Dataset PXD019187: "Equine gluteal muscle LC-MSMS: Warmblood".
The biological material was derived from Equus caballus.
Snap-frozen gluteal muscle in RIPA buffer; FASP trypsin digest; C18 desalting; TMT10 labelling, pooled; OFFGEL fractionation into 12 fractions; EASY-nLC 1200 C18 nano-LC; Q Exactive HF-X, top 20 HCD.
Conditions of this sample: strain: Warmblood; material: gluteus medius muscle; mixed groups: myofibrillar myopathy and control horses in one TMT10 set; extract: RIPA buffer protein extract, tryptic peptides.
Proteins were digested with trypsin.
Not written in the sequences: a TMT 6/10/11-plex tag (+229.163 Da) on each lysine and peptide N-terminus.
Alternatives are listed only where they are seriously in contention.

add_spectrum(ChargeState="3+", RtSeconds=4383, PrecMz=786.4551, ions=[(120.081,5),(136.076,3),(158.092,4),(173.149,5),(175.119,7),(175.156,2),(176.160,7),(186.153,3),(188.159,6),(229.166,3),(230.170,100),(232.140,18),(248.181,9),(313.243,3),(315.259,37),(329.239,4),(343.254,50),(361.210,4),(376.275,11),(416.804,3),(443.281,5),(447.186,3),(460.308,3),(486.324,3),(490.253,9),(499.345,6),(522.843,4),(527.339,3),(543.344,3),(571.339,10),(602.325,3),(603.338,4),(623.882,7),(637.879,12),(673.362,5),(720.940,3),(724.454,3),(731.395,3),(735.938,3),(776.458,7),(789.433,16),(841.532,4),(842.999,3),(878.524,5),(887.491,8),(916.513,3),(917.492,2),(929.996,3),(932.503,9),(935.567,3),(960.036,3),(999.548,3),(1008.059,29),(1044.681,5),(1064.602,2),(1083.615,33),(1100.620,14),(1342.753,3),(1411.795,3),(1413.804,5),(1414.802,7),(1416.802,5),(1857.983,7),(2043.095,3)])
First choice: LPSFDQKPVTLALQEGR
Confidence: almost certain
Mods: only the fixed ones; Calculated monoisotopic mass: 2356.3520 Da; Precursor mass error: -3.6 ppm; Cleavages seen: 10 of 16; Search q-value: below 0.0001
Interpreted peaks: 230.170: tag ion, 343.254: b1+, 315.259: a1+, 1083.615: y10+, 1008.059: y16++, 232.140: y2+, 789.433: b5+, 637.879: b7++, 932.503: int(PSFDQK), 887.491: y8+, 175.119: y1+, 776.458: y12-NH3++, 499.345: a3+, 878.524: b12++, 120.081: imm F, 673.362: y6+, 158.092: y1-NH3+, 486.324: int(QK), 720.940: y11++, 999.548: y16-NH3++, 842.999: b11++, 735.938: b9++, 527.339: b3+, 602.325: y5+, 447.186: int(PSFD), 917.492: b6+